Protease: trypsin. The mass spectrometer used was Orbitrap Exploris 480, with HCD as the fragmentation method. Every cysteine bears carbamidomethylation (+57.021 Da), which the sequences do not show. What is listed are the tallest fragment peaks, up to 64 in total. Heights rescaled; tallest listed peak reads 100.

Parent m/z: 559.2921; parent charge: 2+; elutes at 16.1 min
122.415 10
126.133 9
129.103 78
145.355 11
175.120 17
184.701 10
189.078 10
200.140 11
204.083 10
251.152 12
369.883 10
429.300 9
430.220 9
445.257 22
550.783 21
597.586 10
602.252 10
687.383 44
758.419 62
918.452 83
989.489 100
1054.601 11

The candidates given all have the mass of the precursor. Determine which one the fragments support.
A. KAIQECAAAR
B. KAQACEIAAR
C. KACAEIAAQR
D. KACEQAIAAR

C fits best. Per candidate, the matched b and y ions number 4 for A, 4 for B, 7 for C and 5 for D.

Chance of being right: 0.99
Fragment annotation:
- 175.120: y_1
- 200.140: b_2
- 445.257: y_4
- 550.783: precursor-NH3²⁺
- 687.383: y_6
- 758.419: y_7
- 918.452: y_8
- 989.489: y_9